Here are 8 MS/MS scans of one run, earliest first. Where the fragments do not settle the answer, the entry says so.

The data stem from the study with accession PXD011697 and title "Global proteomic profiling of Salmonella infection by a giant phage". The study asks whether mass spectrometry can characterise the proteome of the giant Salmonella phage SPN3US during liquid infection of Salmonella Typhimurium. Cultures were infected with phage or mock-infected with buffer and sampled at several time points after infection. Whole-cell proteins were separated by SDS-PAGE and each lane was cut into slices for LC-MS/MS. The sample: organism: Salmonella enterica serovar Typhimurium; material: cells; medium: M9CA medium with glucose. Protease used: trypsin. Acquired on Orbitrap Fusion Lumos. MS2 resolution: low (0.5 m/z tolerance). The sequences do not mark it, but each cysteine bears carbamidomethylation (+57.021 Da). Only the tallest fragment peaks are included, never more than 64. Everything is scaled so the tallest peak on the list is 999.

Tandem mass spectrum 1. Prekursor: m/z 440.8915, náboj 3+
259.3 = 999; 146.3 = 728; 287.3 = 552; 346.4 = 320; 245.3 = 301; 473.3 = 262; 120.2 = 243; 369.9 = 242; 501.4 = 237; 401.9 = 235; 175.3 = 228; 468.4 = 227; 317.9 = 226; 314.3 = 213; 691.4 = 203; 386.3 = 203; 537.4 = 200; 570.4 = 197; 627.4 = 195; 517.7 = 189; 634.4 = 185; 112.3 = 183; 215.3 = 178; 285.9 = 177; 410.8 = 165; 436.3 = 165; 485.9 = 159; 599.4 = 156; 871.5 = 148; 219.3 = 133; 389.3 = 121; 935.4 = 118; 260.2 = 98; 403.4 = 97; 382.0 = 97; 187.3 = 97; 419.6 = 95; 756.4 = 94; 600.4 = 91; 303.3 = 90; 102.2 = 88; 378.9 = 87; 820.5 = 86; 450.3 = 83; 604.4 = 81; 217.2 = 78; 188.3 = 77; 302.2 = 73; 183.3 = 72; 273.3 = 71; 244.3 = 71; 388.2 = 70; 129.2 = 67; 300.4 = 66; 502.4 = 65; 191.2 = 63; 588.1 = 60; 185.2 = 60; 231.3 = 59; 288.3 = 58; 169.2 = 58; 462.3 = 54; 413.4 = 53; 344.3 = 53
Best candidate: [Delta:H(2)C(2)]-IFVDEGPSM[Oxidation]KR
Est. probability: 80%
Alternatives: none of these 20%
Measured neutral mass: 1319.653 Da
Peak identities: 259.3 -> a2, 287.3 -> b2, 346.4 -> y6^2+, 473.3 -> a4, 120.2 -> F immonium, 501.4 -> b4, 175.3 -> y1, 468.4 -> y8^2+, 317.9 -> y5^2+, 691.4 -> y6, 386.3 -> b3, 537.4 -> y4, 517.7 -> y9^2+, 634.4 -> y5, 410.8 -> y7^2+, 436.3 -> b8^2+, 871.5 -> b8, 935.4 -> y8, 303.3 -> y2, 820.5 -> y7, 450.3 -> y3, 502.4 -> b4 isotope, 231.3 -> y6^3+, 344.3 -> b6^2+

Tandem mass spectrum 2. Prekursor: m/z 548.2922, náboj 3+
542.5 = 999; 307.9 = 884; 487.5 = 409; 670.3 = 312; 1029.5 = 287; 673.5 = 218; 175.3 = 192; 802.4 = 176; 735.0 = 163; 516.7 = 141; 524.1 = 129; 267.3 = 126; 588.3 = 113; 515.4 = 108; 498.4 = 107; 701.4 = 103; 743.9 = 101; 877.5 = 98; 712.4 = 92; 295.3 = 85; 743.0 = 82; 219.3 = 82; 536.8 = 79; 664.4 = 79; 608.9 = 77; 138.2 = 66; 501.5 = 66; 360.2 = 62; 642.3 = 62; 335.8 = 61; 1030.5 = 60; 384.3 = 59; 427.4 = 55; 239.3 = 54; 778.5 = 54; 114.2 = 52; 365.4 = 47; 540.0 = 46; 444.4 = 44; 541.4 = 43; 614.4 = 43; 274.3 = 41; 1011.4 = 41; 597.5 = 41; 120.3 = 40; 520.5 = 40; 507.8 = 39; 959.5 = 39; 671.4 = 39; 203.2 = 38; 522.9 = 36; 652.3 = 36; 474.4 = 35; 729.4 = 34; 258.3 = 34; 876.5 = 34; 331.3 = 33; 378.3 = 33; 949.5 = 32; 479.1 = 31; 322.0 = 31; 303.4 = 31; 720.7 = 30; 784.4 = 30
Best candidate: [Acetyl]-VRENEPFDVALRR
Est. probability: 80%
Alternatives: none of these 20%
Measured neutral mass: 1641.855 Da
Peak identities: 542.5 -> prec-18^3+, 307.9 -> y5^2+, 487.5 -> y8^2+, 670.3 -> b5, 1029.5 -> b8, 673.5 -> y11^2+, 175.3 -> y1, 735.0 -> b12^2+, 515.4 -> y4 or b8^2+, 498.4 -> y4-17, 712.4 -> y6-17, 608.9 -> y10^2+, 1030.5 -> b8 isotope, 384.3 -> b6^2+, 114.2 -> a1, 365.4 -> y6^2+, 444.4 -> y3, 541.4 -> b4, 614.4 -> y5, 120.3 -> F immonium, 671.4 -> b5 isotope, 652.3 -> b5-18, 729.4 -> y6, 876.5 -> y7, 331.3 -> y2

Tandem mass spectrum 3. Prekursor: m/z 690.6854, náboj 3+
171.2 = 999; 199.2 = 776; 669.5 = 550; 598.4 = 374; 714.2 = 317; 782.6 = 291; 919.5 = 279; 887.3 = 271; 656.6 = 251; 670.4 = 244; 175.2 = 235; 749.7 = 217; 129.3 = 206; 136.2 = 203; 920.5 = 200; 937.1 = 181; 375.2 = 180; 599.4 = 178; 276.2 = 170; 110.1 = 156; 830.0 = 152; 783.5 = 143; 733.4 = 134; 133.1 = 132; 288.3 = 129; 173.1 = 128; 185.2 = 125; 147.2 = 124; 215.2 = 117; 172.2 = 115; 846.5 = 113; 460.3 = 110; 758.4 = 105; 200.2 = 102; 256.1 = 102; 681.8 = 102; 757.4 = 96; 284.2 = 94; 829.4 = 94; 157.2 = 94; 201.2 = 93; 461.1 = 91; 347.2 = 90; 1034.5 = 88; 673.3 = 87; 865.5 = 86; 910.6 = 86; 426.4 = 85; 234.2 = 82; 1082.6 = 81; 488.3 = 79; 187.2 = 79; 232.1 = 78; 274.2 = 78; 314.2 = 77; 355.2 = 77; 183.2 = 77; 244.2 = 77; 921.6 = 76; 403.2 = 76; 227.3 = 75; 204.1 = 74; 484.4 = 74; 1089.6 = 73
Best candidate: VVVDCAN[Deamidated]GATYHIAPNVLR
Est. probability: 95%
Elemental formula: C90H144N26O28S
Calculated monoisotopic mass: 2069.0364 Da
Share of listed intensity explained: 60%
Measured neutral mass: 2069.034 Da
Order taken from the database: V3-D4, G8-T10, P15-V17
Peak identities: 171.2 -> a2, 199.2 -> b2, 669.5 -> y6, 598.4 -> y5, 714.2 -> y13^2+, 782.6 -> y7, 919.5 -> y8, 887.3 -> b9 or y16^2+, 656.6 -> y12^2+, 670.4 -> y6 isotope, 175.2 -> y1, 749.7 -> y14^2+, 136.2 -> Y immonium, 920.5 -> y8 isotope, 599.4 -> y5 isotope, 110.1 -> H immonium, 783.5 -> y7 isotope, 288.3 -> y2, 460.3 -> y8^2+, 829.4 -> y15^2+, 157.2 -> y1-18, 1082.6 -> y9, 484.4 -> y4-17

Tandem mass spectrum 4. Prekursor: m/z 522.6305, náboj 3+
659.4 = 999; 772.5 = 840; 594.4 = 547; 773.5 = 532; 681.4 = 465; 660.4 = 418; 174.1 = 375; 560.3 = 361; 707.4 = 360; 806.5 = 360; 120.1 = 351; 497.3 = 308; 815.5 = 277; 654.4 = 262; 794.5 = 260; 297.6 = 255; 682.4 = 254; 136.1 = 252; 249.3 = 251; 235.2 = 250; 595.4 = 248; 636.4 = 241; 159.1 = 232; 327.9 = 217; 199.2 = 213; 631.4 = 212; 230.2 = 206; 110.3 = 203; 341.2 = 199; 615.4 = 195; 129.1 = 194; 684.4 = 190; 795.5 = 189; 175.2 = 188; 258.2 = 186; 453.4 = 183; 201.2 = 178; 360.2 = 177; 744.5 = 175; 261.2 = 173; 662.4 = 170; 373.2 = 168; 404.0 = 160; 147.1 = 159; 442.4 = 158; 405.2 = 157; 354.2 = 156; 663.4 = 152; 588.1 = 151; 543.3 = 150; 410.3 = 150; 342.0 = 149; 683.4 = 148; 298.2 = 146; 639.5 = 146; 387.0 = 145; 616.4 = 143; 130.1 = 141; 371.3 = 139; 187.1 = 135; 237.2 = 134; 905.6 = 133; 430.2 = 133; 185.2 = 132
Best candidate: [Delta:H(2)C(2)]-ERFTVLISPHVNK
Est. probability: 65%
Alternatives: none of these 35%
Measured neutral mass: 1564.870 Da
Peak identities: 659.4 -> b5, 772.5 -> b6, 594.4 -> y5, 773.5 -> b6 isotope, 681.4 -> y6, 660.4 -> b5 isotope, 560.3 -> b4, 120.1 -> F immonium, 497.3 -> y4, 794.5 -> y7, 682.4 -> y6 isotope, 249.3 -> y4^2+, 595.4 -> y5 isotope, 631.4 -> a5, 230.2 -> b3^2+, 110.3 -> H immonium, 341.2 -> y6^2+, 129.1 -> y1-18, 360.2 -> y3, 261.2 -> y2, 147.1 -> y1, 543.3 -> b4-17, 387.0 -> b6^2+

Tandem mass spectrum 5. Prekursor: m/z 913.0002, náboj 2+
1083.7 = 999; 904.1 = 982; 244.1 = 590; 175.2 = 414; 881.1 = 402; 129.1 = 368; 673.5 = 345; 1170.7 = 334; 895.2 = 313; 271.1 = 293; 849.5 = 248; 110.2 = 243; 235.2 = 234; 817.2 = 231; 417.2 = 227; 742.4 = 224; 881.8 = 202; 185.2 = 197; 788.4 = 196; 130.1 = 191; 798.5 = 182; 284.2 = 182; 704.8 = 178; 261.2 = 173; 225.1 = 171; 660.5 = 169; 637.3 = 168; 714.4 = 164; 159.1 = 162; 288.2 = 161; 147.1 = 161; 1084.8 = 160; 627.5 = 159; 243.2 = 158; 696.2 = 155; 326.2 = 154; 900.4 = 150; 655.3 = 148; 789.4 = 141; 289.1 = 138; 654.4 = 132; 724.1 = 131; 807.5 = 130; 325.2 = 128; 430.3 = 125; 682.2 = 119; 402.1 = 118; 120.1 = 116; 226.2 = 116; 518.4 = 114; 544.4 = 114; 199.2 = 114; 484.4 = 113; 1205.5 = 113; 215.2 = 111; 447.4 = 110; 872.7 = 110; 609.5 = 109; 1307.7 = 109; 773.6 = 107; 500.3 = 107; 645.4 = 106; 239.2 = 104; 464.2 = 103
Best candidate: [Acetyl]-VFQTHSPVVDSIAVKR
Est. probability: 85%
Alternatives: none of these 15%
Elemental formula: C82H133N23O24
Calculated monoisotopic mass: 1823.9894 Da
Share of listed intensity explained: 44%
Measured neutral mass: 1823.986 Da
Order taken from the database: V1-F2, P7-V9, S11-K15
Peak identities: 1083.7 -> y10, 904.1 -> prec-18^2+, 175.2 -> y1, 673.5 -> y6, 1170.7 -> y11, 271.1 -> b2-18, 110.2 -> H immonium, 417.2 -> b3, 742.4 -> b6, 788.4 -> y7, 261.2 -> a2, 637.3 -> b5-18, 714.4 -> a6, 1084.8 -> y10 isotope, 655.3 -> b5, 289.1 -> b2, 654.4 -> y12^2+, 120.1 -> F immonium, 518.4 -> b4, 1307.7 -> y12, 500.3 -> b4-18

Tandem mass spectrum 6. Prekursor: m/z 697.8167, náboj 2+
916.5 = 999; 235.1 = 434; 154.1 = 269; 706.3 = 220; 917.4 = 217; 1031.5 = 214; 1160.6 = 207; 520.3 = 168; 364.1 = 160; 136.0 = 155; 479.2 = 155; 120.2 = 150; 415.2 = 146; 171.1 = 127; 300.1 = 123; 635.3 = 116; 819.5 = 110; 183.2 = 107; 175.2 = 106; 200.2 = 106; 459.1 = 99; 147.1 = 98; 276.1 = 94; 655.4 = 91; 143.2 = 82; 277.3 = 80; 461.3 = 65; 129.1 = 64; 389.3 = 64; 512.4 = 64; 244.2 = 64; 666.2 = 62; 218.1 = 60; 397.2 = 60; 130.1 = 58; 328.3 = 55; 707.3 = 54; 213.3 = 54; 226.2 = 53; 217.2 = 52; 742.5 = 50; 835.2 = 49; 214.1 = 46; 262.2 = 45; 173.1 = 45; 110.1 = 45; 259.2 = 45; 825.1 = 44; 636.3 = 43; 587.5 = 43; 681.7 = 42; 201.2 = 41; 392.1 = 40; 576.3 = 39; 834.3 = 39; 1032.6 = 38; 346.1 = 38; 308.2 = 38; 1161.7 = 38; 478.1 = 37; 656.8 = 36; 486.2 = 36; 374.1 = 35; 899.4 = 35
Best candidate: SM[Oxidation]Q[Deamidated]DPIADMLTR
Est. probability: 99%
Elemental formula: C56H95N15O22S2
Calculated monoisotopic mass: 1393.6218 Da
Share of listed intensity explained: 57%
Measured neutral mass: 1393.619 Da
Order taken from the database: S1-M2
Peak identities: 916.5 -> y8, 235.1 -> b2, 706.3 -> y6, 917.4 -> y8 isotope, 1031.5 -> y9, 1160.6 -> y10, 520.3 -> y4, 364.1 -> b3, 479.2 -> b4, 635.3 -> y5, 819.5 -> y7, 175.2 -> y1, 276.1 -> y2, 461.3 -> b4-18, 389.3 -> y3, 218.1 -> b2-17, 707.3 -> y6 isotope, 217.2 -> b2-18, 259.2 -> y2-17, 636.3 -> y5 isotope, 576.3 -> b5, 1032.6 -> y9 isotope, 346.1 -> b3-18, 1161.7 -> y10 isotope, 899.4 -> y8-17

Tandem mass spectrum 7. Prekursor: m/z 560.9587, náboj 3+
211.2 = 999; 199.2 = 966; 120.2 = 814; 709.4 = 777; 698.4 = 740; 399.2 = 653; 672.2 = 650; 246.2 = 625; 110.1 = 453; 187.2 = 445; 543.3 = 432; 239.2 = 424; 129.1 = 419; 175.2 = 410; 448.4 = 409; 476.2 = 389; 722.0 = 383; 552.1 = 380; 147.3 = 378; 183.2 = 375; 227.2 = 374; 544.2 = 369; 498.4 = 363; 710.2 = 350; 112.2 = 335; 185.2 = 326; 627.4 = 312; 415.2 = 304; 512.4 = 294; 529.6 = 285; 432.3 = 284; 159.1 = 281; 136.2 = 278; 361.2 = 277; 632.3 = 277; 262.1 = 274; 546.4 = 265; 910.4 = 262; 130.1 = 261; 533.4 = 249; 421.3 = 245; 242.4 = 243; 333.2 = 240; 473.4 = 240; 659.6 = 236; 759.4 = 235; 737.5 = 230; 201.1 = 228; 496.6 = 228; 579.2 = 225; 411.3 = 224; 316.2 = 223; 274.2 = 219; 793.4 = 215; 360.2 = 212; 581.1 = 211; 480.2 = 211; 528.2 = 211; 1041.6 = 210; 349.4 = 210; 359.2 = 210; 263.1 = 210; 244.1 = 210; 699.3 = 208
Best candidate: [Delta:H(2)C(2)]-VLCLQDDIAEHTLK
Est. probability: 90%
Calculated monoisotopic mass: 1679.8553 Da
Share of listed intensity explained: 29%
Measured neutral mass: 1679.854 Da
Order taken from the database: V1-L2, D6-I8, T12-L13
Peak identities: 211.2 -> a2, 698.4 -> y6, 399.2 -> b3, 110.1 -> H immonium, 239.2 -> b2, 129.1 -> y1-18, 722.0 -> y12^2+, 147.3 -> y1, 498.4 -> y4, 627.4 -> y5, 512.4 -> b4, 361.2 -> y3, 737.5 -> b6-18, 480.2 -> y4-18, 1041.6 -> y9, 699.3 -> y6 isotope

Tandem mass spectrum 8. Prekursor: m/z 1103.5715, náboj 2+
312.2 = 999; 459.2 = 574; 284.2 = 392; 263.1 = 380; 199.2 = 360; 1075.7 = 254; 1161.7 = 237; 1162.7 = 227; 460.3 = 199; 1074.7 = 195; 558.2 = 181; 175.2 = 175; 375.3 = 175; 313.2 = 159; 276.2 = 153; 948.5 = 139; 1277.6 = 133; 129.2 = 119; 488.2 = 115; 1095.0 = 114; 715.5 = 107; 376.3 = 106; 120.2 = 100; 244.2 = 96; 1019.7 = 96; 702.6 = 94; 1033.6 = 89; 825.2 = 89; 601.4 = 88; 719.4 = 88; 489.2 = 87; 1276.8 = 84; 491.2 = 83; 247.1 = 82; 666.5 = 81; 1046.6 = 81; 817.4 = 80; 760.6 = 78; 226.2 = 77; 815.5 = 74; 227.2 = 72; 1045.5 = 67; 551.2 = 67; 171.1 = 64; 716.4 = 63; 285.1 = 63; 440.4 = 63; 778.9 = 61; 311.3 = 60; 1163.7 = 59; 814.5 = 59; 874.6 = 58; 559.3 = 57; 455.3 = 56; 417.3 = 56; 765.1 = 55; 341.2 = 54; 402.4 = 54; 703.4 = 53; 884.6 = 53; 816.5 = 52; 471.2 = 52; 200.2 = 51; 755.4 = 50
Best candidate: [Delta:H(2)C(2)]-DGIFVEDKDSPYVNLIVTR
Est. probability: 90%
Calculated monoisotopic mass: 2205.1317 Da
Share of listed intensity explained: 56%
Measured neutral mass: 2205.128 Da
Order taken from the database: D1-G2, D7-K8, P11-Y12
Peak identities: 312.2 -> b3, 459.2 -> b4, 284.2 -> a3, 199.2 -> b2, 1161.7 -> y10, 460.3 -> b4 isotope, 1074.7 -> y9, 558.2 -> b5, 175.2 -> y1, 375.3 -> y3, 276.2 -> y2, 488.2 -> y4, 715.5 -> y6, 120.2 -> F immonium, 825.2 -> y14^2+, 601.4 -> y5, 1276.8 -> y11, 760.6 -> y13^2+, 1045.5 -> b9, 171.1 -> a2, 716.4 -> y6 isotope, 814.5 -> y7, 874.6 -> y15^2+, 559.3 -> b5 isotope, 471.2 -> y4-17